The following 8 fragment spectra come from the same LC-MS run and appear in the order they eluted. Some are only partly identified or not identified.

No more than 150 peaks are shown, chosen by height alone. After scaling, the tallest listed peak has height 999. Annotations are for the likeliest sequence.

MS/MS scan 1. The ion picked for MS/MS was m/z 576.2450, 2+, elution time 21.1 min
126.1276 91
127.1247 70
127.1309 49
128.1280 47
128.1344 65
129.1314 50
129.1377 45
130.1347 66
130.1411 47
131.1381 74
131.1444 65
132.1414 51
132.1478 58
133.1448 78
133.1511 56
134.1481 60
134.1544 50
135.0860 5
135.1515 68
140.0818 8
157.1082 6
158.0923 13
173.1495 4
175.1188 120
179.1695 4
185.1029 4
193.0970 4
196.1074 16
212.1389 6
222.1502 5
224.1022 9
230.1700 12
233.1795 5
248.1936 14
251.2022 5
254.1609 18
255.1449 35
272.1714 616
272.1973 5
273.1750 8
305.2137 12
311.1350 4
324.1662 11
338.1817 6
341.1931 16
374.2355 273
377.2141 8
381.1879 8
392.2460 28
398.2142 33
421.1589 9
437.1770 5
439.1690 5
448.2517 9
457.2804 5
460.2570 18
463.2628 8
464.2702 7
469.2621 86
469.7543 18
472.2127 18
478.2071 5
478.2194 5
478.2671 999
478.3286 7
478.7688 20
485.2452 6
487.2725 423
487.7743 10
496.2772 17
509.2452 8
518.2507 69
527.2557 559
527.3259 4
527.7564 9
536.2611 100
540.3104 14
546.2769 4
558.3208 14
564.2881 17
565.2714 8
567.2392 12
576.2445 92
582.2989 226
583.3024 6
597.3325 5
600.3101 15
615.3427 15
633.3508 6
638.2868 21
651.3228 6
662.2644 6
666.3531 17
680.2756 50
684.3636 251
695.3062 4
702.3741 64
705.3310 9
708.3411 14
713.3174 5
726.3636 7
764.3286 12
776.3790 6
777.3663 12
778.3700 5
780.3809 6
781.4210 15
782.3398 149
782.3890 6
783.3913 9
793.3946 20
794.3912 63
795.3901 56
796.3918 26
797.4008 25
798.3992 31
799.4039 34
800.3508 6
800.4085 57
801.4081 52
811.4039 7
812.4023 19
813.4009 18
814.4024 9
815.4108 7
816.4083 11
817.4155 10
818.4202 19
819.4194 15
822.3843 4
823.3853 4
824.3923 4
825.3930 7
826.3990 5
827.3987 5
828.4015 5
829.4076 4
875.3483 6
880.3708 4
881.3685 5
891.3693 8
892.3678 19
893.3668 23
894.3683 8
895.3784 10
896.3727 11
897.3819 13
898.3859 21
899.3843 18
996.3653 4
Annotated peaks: y1 +R (175.1188); y2 +P (272.1714); y3 +S(+79.97) (439.1690); y6 +PSG (680.2756); b1 +(+304.21)-S(+79.97) (472.2127); b4 +PSG (713.3174); y1-H2O (157.1082); y1-NH3 (158.0923); y2-H2O (254.1609); y2-NH3 (255.1449); y3-H3PO4 (341.1931); y3-H2O (421.1589); y4-H3PO4 (398.2142); y5-H3PO4 (485.2452); y6-H3PO4 (582.2989); y6-H2O (662.2644); b3-H3PO4 (558.3208); b3-H2O (638.2868); b4-H3PO4 (615.3427); b4-H2O (695.3062); b5-H3PO4 (782.3398); parent-H3PO4++ (527.2557); parent-H2O++ (567.2392); parent++ (576.2445); cleaved tag (305.2137); reporter ion (126.1276); reporter ion (127.1247); reporter ion (127.1309); reporter ion (128.1280); reporter ion (128.1344); reporter ion (129.1314); reporter ion (129.1377); reporter ion (130.1347); reporter ion (130.1411); reporter ion (131.1381); reporter ion (131.1444); reporter ion (132.1414); reporter ion (132.1478); reporter ion (133.1448); reporter ion (133.1511); reporter ion (134.1481); reporter ion (134.1544); reporter ion (135.1515); y2 13C (273.1750); parent-H3PO4++ 13C (527.7564); y6-H3PO4 13C (583.3024)
Sequences that fit:
1) (+304.21)-S(+79.97)PSGS(+79.97)PR, 0.99
Precursor mass error: +0.8 ppm; Share of listed intensity explained: 48%; Cleavages seen: 4 of 6; Residues the ladder does not order: P2-G4

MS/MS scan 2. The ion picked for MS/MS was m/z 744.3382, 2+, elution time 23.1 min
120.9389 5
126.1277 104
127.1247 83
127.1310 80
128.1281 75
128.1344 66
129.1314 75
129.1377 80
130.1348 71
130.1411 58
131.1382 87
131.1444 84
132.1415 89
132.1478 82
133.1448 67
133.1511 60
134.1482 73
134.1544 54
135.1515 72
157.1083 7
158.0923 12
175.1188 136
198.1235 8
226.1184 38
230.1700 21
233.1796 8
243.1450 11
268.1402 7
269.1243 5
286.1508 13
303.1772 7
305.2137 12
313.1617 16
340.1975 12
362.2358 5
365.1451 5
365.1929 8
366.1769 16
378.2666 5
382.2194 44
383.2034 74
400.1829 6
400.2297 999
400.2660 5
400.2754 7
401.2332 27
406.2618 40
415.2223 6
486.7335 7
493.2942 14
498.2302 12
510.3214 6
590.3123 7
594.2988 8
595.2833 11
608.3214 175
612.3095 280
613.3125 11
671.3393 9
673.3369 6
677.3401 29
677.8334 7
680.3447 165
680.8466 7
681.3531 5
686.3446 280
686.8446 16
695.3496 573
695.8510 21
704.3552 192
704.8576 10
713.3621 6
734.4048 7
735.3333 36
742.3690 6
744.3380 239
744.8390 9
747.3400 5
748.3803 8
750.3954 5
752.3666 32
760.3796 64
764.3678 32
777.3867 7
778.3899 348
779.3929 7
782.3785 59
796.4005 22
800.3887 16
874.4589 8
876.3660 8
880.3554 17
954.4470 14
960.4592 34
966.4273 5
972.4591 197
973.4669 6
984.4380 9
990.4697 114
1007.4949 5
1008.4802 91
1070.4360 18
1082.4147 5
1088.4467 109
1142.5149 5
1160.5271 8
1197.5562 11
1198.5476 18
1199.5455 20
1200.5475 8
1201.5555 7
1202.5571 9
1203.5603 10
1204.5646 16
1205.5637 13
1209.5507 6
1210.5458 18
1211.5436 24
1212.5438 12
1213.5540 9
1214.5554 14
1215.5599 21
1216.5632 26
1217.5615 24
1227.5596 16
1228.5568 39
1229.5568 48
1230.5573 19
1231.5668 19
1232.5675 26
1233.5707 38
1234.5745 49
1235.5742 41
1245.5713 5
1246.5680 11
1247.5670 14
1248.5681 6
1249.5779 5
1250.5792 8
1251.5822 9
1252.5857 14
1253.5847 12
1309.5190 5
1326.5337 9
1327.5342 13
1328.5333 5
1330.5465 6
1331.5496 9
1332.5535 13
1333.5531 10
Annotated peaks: y1 +R (175.1188); y2 +Q (303.1772); y3 +P (400.2297); y5 +PD (612.3095); y7 +ST(+79.97) (880.3554); y9 +SD (1082.4147); b1 +(+304.21)-T (406.2618); b2 +S (493.2942); b3 +D (608.3214); b4 +S (695.3496); b5 +T(+79.97) (876.3660); b7 +PD (1088.4467); y1-H2O (157.1083); y1-NH3 (158.0923); y2-NH3 (286.1508); y3-H2O (382.2194); y3-NH3 (383.2034); y4-NH3 (498.2302); y5-H2O (594.2988); y5-NH3 (595.2833); y7-H3PO4 (782.3785); y9-H3PO4 (984.4380); b3-H2O (590.3123); b4-H2O (677.3401); b5-H3PO4 (778.3899); b7-H3PO4 (990.4697); b7-H2O (1070.4360); a1 (378.2666); parent-H2O++ (735.3333); parent++ (744.3380); PQ-CO internal (198.1235); PQ internal (226.1184); cleaved tag (305.2137); reporter ion (126.1277); reporter ion (127.1247); reporter ion (127.1310); reporter ion (128.1281); reporter ion (128.1344); reporter ion (129.1314); reporter ion (129.1377); reporter ion (130.1348); reporter ion (130.1411); reporter ion (131.1382); reporter ion (131.1444); reporter ion (132.1415); reporter ion (132.1478); reporter ion (133.1448); reporter ion (133.1511); reporter ion (134.1482); reporter ion (134.1544); reporter ion (135.1515); y3 13C (401.2332); y5 13C (613.3125); parent++ 13C (744.8390); b5-H3PO4 13C (779.3929)
Sequences that fit:
1) (+304.21)-TSDST(+79.97)PDPQR, 0.80
2) (+304.21)-TSDS(+79.97)TPDPQR, 0.20

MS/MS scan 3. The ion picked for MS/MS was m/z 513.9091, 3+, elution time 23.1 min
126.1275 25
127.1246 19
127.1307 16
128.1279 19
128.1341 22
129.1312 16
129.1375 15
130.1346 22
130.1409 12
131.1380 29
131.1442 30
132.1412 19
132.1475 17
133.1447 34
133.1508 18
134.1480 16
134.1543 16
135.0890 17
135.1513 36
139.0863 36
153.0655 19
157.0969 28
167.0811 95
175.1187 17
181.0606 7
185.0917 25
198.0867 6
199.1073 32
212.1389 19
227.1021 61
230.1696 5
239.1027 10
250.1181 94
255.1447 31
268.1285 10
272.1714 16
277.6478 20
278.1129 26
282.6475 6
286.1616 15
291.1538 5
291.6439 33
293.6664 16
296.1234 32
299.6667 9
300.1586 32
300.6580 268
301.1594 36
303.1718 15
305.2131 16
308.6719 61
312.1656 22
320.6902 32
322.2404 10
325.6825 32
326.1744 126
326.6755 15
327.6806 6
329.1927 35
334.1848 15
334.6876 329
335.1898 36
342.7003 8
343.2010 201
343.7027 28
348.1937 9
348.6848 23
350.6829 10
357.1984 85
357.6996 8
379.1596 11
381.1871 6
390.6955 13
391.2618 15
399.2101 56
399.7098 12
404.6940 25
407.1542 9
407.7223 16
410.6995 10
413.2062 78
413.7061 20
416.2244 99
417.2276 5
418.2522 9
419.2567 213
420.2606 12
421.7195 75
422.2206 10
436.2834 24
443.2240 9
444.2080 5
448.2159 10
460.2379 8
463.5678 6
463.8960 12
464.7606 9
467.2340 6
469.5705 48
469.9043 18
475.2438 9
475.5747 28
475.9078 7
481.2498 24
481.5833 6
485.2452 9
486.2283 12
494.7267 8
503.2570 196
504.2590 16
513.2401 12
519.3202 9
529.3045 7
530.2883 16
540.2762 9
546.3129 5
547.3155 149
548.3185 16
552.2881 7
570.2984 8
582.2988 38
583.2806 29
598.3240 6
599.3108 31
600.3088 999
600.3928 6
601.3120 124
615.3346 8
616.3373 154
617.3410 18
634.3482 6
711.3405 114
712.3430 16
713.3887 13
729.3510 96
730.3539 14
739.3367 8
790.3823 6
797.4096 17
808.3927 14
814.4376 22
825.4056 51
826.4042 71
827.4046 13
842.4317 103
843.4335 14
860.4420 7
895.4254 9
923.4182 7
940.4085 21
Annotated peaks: y1 +R (175.1187); y2 +P (272.1714); y3 +G (329.1927); y4 +S (416.2244); y5 +S (503.2570); y6 +P (600.3088); y6++ (300.6580); y7 +E (729.3510); y8 +P (826.4042); b1 +(+304.21)-N (419.2567); b2 +Q (547.3155); b5 +S(+79.97)PE (940.4085); y2-NH3 (255.1447); y3-NH3 (312.1656); y5-H2O (485.2452); y5-NH3 (486.2283); y6-H2O (582.2988); y6-NH3 (583.2806); y7-H2O (711.3405); y8-H2O (808.3927); y9-H3PO4 (895.4254); y9-H3PO4++ (448.2159); b2-H2O (529.3045); b2-NH3 (530.2883); b3-H3PO4 (616.3373); b4-H3PO4 (713.3887); b5-H3PO4 (842.4317); a1 (391.2618); a2 (519.3202); parent-H3PO4+++ (481.2498); PS-CO internal (157.0969); PS-H2O internal (167.0811); PS internal (185.0917); PE-CO internal (199.1073); PE internal (227.1021); cleaved tag (305.2131); reporter ion (126.1275); reporter ion (127.1246); reporter ion (127.1307); reporter ion (128.1279); reporter ion (128.1341); reporter ion (129.1312); reporter ion (129.1375); reporter ion (130.1346); reporter ion (130.1409); reporter ion (131.1380); reporter ion (131.1442); reporter ion (132.1412); reporter ion (132.1475); reporter ion (133.1447); reporter ion (133.1508); reporter ion (134.1480); reporter ion (134.1543); reporter ion (135.1513); y6++ 13C (301.1594); y4 13C (417.2276); b1 13C (420.2606); parent-H3PO4+++ 13C (481.5833); y5 13C (504.2590); b2 13C (548.3185); y6 13C (601.3120); b3-H3PO4 13C (617.3410); y7-H2O 13C (712.3430); y7 13C (730.3539); y8 13C (827.4046); b5-H3PO4 13C (843.4335)
Sequences that fit:
1) (+304.21)-NQS(+79.97)PEPSSGPR, 0.99
Precursor mass error: +0.2 ppm; Share of listed intensity explained: 63%; Cleavages seen: 10 of 10; Residues the ladder does not order: none

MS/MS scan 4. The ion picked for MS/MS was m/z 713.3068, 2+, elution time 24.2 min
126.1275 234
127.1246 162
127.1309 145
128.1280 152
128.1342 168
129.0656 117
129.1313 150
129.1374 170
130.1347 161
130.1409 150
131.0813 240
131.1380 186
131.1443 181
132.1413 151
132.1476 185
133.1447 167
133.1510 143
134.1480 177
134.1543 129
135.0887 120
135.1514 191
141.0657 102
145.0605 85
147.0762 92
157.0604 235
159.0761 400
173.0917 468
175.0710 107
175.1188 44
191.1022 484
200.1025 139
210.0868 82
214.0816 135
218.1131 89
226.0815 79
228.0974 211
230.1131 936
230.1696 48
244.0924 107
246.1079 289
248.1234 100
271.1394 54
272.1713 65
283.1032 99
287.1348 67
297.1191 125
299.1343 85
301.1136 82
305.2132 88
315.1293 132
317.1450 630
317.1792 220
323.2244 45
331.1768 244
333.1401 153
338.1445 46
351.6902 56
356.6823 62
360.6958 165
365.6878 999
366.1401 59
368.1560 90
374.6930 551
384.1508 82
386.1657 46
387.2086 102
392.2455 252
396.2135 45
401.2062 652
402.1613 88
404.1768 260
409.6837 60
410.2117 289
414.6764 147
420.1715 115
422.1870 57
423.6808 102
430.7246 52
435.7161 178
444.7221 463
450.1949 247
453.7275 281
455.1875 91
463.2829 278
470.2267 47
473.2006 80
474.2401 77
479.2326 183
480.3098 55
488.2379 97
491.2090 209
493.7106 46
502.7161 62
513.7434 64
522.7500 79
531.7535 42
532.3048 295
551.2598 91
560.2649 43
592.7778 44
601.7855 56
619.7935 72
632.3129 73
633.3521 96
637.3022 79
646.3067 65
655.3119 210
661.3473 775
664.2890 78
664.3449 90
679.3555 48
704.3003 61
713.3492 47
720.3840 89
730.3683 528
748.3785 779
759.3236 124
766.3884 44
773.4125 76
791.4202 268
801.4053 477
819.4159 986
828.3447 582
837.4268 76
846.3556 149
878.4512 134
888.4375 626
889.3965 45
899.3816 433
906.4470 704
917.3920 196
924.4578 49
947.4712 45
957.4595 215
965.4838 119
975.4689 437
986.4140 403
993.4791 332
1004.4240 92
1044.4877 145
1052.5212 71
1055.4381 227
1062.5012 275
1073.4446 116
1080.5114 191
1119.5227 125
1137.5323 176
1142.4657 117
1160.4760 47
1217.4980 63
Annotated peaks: y2 +TA (191.1022); y3 +G (248.1234); y5 +SS (422.1870); b1 +(+304.21)-S (392.2455); b2 +A (463.2829); b4 +S(+79.97)E (759.3236); b5 +S (846.3556); b6 +A (917.3920); b7 +S (1004.4240); y2-H2O (173.0917); y3-H2O (230.1131); y4-H2O (317.1450); y5-H2O (404.1768); y6-H2O (491.2090); b3-H3PO4 (532.3048); b4-H3PO4 (661.3473); b5-H3PO4 (748.3785); b5-H2O (828.3447); b6-H3PO4 (819.4159); b6-H2O (899.3816); b7-H3PO4 (906.4470); b7-H2O (986.4140); b8-H3PO4 (993.4791); b8-H2O (1073.4446); b9-H3PO4 (1080.5114); b9-H2O (1160.4760); b10-H3PO4 (1137.5323); b10-H2O (1217.4980); a6 (889.3965); parent-H2O++ (704.3003); SA-CO internal (131.0813); SA-H2O internal (141.0657); SG internal (145.0605); SS-CO internal (147.0762); SS-H2O internal (157.0604); SA internal (159.0761); SS internal (175.0710); SAS-H2O internal (228.0974); SAS internal (246.1079); SASS internal (333.1401); cleaved tag (305.2132); reporter ion (126.1275); reporter ion (127.1246); reporter ion (127.1309); reporter ion (128.1280); reporter ion (128.1342); reporter ion (129.1313); reporter ion (129.1374); reporter ion (130.1347); reporter ion (130.1409); reporter ion (131.1380); reporter ion (131.1443); reporter ion (132.1413); reporter ion (132.1476); reporter ion (133.1447); reporter ion (133.1510); reporter ion (134.1480); reporter ion (134.1543); reporter ion (135.1514)
Sequences that fit:
1) (+304.21)-SAS(+79.97)ESASSSGTA, 0.99
Precursor mass error: -0.2 ppm; Share of listed intensity explained: 53%; Cleavages seen: 8 of 11; Residues the ladder does not order: S3-E4, T11-A12

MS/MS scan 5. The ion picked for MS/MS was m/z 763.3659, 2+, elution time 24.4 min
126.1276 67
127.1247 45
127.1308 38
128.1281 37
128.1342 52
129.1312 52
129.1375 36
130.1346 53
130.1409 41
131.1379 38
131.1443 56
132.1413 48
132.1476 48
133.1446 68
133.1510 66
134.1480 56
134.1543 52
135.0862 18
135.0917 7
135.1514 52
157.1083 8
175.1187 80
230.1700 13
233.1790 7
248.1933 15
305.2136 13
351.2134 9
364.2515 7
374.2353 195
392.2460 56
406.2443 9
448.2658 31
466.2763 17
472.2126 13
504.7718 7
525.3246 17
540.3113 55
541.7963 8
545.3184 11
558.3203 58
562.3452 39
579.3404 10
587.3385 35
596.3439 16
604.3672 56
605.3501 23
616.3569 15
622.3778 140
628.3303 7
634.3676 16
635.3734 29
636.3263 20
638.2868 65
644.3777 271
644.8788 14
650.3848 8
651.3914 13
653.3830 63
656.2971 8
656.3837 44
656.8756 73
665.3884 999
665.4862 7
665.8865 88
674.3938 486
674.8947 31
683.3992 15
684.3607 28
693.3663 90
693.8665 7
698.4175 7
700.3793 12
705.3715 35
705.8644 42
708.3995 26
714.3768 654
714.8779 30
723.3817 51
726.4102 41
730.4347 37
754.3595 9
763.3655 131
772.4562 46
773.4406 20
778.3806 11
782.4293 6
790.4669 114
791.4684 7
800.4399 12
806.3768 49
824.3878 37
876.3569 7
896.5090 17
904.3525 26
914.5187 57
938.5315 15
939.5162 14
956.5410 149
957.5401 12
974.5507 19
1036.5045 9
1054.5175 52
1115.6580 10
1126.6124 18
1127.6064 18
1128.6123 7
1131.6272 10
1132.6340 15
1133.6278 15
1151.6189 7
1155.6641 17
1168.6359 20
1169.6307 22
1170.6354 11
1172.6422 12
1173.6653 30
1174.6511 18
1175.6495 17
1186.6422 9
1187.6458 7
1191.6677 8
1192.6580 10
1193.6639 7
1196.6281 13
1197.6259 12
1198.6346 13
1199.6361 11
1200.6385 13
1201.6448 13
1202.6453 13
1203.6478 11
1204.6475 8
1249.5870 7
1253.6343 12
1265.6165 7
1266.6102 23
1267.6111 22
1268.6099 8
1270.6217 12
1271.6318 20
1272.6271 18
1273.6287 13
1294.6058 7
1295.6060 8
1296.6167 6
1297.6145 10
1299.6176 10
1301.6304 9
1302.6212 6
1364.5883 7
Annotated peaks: y1 +R (175.1187); y4 +PPR (525.3246); y5 +P (622.3778); y7 +PA (790.4669); y9 +PS(+79.97) (1054.5175); b1 +(+304.21)-S(+79.97) (472.2126); b5 (904.3525); y1-H2O (157.1083); y5-NH3 (605.3501); y7-NH3 (773.4406); y9-H3PO4 (956.5410); y9-H2O (1036.5045); b3-H3PO4 (638.2868); b5-H3PO4 (806.3768); b9-H3PO4 (1253.6343); a5 (876.3569); parent-H3PO4++ (714.3768); parent-H2O++ (754.3595); parent++ (763.3655); PPR internal (351.2134); PPPR internal (448.2658); PAPPPR internal (616.3569); cleaved tag (305.2136); reporter ion (126.1276); reporter ion (127.1247); reporter ion (127.1308); reporter ion (128.1281); reporter ion (128.1342); reporter ion (129.1312); reporter ion (129.1375); reporter ion (130.1346); reporter ion (130.1409); reporter ion (131.1379); reporter ion (131.1443); reporter ion (132.1413); reporter ion (132.1476); reporter ion (133.1446); reporter ion (133.1510); reporter ion (134.1480); reporter ion (134.1543); reporter ion (135.1514); parent-H3PO4++ 13C (714.8779); y7 13C (791.4684); y9-H3PO4 13C (957.5401)
Sequences that fit:
1) (+304.21)-S(+79.97)PS(+79.97)PAPPPRR, 0.99
Precursor mass error: -0.2 ppm; Share of listed intensity explained: 39%; Cleavages seen: 5 of 9; Residues the ladder does not order: P2-S3, P4-A5, P7-R9

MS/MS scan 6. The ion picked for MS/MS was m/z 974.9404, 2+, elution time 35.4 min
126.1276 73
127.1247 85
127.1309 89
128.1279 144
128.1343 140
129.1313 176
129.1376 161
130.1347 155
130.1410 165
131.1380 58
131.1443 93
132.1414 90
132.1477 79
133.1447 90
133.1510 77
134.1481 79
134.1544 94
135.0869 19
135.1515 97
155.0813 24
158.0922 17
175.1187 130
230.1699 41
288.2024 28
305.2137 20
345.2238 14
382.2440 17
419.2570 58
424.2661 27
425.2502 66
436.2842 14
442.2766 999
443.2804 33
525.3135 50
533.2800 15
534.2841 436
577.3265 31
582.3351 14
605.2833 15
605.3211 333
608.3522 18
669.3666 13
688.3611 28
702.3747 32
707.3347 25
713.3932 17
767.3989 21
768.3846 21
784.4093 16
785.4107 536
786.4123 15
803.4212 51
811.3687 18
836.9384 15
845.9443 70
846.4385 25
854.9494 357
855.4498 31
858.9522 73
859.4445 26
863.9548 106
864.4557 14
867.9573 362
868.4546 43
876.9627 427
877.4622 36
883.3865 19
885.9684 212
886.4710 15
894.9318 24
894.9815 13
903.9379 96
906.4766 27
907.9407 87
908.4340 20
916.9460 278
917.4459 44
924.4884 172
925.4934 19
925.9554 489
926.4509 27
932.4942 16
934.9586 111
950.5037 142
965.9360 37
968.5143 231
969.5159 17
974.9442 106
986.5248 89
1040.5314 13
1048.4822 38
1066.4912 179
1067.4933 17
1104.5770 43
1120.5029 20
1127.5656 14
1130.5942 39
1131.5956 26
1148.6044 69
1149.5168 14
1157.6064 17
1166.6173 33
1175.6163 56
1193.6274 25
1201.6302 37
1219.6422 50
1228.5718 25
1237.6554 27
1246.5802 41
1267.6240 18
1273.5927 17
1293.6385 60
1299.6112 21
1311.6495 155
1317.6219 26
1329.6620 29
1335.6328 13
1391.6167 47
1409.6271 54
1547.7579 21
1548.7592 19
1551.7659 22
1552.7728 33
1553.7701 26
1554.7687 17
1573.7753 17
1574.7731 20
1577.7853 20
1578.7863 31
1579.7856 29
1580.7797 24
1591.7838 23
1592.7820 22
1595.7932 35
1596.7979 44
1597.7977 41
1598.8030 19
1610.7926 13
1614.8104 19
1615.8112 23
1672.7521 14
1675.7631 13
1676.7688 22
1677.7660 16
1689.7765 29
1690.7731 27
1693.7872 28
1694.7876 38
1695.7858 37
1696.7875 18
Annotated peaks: y1 +R (175.1187); y2 +L (288.2024); y3 +G (345.2238); y4 +P (442.2766); y7 +STT(+79.97) (811.3687); y10 +PGT (1066.4912); b1 +(+304.21)-N (419.2570); b2 +D (534.2841); b3 +A (605.3211); b4 +P (702.3747); b5 +T(+79.97) (883.3865); y1-NH3 (158.0922); y4-H2O (424.2661); y4-NH3 (425.2502); y5-H3PO4 (525.3135); y5-H2O (605.2833); y7-H3PO4 (713.3932); y10-H3PO4 (968.5143); y10-H2O (1048.4822); y12-H3PO4 (1246.5802); y13-H3PO4 (1317.6219); b5-H3PO4 (785.4107); b8-H3PO4 (1040.5314); b8-H2O (1120.5029); b9-H3PO4 (1127.5656); b11-H3PO4 (1409.6271); b14-H3PO4 (1676.7688); a3 (577.3265); parent-H3PO4++ (925.9554); parent-H2O++ (965.9360); parent++ (974.9442); PG internal (155.0813); cleaved tag (305.2137); reporter ion (126.1276); reporter ion (127.1247); reporter ion (127.1309); reporter ion (128.1279); reporter ion (128.1343); reporter ion (129.1313); reporter ion (129.1376); reporter ion (130.1347); reporter ion (130.1410); reporter ion (131.1380); reporter ion (131.1443); reporter ion (132.1414); reporter ion (132.1477); reporter ion (133.1447); reporter ion (133.1510); reporter ion (134.1481); reporter ion (134.1544); reporter ion (135.1515); y4 13C (443.2804); b5-H3PO4 13C (786.4123); parent-H3PO4++ 13C (926.4509); y10-H3PO4 13C (969.5159); y10 13C (1067.4933); b14-H3PO4 13C (1677.7660)
Sequences that fit:
1) (+304.21)-NDAPT(+79.97)PGTSTT(+79.97)PGLR, 0.98
Precursor mass error: -0.1 ppm; Share of listed intensity explained: 56%; Cleavages seen: 10 of 14; Residues the ladder does not order: P6-T8, S9-T11

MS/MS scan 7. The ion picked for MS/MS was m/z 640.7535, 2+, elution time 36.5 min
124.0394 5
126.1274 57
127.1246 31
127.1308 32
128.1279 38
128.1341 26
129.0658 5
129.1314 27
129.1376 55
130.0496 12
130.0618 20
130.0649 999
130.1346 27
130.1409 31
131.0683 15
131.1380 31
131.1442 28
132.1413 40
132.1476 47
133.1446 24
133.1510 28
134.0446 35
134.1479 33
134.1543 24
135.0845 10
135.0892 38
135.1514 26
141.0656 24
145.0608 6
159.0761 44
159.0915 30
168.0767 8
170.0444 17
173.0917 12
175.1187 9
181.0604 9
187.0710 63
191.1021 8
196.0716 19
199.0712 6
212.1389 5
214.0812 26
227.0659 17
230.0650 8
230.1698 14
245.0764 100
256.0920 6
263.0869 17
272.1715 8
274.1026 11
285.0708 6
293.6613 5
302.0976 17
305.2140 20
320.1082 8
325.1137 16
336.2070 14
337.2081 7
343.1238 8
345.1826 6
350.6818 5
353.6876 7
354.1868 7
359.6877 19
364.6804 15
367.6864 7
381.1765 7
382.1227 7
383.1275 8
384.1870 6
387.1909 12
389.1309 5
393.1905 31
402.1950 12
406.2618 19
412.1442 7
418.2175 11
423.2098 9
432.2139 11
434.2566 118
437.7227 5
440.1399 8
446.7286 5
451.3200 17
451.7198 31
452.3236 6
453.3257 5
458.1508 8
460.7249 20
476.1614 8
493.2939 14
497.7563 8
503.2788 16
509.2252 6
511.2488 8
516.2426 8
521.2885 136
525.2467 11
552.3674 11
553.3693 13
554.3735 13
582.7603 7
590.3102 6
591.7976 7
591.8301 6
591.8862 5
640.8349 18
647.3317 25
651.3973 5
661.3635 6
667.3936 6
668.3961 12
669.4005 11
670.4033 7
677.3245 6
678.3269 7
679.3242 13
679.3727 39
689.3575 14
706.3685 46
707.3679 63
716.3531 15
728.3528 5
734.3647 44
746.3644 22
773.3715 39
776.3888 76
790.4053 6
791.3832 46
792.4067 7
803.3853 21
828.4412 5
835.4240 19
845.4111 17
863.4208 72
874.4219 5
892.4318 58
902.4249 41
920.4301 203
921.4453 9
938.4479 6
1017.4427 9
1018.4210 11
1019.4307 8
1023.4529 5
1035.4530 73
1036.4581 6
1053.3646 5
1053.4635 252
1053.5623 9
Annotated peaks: y2 +ED (263.0869); y3 +G (320.1082); b1 +(+304.21)-E (434.2566); b2 +S (521.2885); b3 +W (707.3679); b6 +S(+79.97)SG (1018.4210); y2-H2O (245.0764); y3-H2O (302.0976); y4-H2O (389.1309); y5-H3PO4 (476.1614); b2-H2O (503.2788); b3-H2O (689.3575); b4-H3PO4 (776.3888); b5-H3PO4 (863.4208); a1 (406.2618); a2 (493.2939); a3 (679.3727); SGE-H2O internal (256.0920); SGE internal (274.1026); imm W (159.0915); cleaved tag (305.2140); reporter ion (126.1274); reporter ion (127.1246); reporter ion (127.1308); reporter ion (128.1279); reporter ion (128.1341); reporter ion (129.1314); reporter ion (129.1376); reporter ion (130.1346); reporter ion (130.1409); reporter ion (131.1380); reporter ion (131.1442); reporter ion (132.1413); reporter ion (132.1476); reporter ion (133.1446); reporter ion (133.1510); reporter ion (134.1479); reporter ion (134.1543); reporter ion (135.1514); b6 13C (1019.4307)
Sequences that fit:
1) (+304.21)-ESWS(+79.97)SGED, 0.75
2) (+304.21)-ESWSS(+79.97)GED, 0.20

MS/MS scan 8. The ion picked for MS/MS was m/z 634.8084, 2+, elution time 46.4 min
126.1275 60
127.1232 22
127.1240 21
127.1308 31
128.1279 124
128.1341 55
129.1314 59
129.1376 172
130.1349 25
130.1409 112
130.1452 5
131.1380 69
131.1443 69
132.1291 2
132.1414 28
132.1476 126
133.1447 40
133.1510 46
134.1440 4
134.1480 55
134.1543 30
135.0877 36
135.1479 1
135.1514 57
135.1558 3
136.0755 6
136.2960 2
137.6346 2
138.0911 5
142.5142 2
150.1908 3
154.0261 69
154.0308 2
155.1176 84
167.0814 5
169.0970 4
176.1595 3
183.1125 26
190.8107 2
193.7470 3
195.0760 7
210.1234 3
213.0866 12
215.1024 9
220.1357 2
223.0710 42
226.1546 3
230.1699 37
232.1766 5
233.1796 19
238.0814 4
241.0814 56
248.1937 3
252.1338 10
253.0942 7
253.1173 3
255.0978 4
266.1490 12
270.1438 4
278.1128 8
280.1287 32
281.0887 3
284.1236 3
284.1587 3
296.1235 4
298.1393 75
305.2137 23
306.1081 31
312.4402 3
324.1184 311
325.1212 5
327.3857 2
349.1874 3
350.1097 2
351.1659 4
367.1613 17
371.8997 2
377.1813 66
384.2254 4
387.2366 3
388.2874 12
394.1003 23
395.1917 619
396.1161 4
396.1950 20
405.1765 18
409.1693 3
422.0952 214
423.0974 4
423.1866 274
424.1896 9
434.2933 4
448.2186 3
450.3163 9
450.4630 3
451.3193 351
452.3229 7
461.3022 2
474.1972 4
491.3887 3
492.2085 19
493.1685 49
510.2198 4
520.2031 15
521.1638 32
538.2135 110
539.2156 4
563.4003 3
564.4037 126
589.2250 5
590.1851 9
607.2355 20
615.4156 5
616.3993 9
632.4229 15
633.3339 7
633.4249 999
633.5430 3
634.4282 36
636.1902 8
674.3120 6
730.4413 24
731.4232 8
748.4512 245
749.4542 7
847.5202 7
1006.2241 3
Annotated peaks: y1 +K(+304.21) (451.3193); y5 (847.5202); b2 +(+42.01)-PD (255.0978); b3 +S(+79.97) (422.0952); b5 +PA (590.1851); y1-NH3 (434.2933); b3-H3PO4 (324.1184); b5-H3PO4 (492.2085); a3 (394.1003); PAE-H2O internal (280.1287); PAE internal (298.1393); cleaved tag (305.2137); reporter ion (126.1275); reporter ion (127.1232); reporter ion (127.1240); reporter ion (127.1308); reporter ion (128.1279); reporter ion (128.1341); reporter ion (129.1314); reporter ion (129.1376); reporter ion (130.1349); reporter ion (130.1409); reporter ion (130.1452); reporter ion (131.1380); reporter ion (131.1443); reporter ion (132.1414); reporter ion (132.1476); reporter ion (133.1447); reporter ion (133.1510); reporter ion (134.1440); reporter ion (134.1480); reporter ion (134.1543); reporter ion (135.1479); reporter ion (135.1514); reporter ion (135.1558); b3-H3PO4 13C (325.1212); b3 13C (423.0974); y1 13C (452.3229)
Sequences that fit:
1) (+42.01)-PDS(+79.97)PAEVK(+304.21), 0.90
Precursor mass error: +0.0 ppm; Share of listed intensity explained: 41%; Cleavages seen: 4 of 7; Residues the ladder does not order: P1-D2, P4-A5, E6-V7

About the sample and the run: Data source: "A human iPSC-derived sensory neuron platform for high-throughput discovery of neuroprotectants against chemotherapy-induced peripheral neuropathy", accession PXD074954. The sample was prepared from Homo sapiens. Conditions of this sample: run type: fraction series; extract: Fe-NTA phosphopeptide enrichment; fraction: 17. The proteins underwent trypsin digestion. Run on Orbitrap Ascend, fragmented with HCD.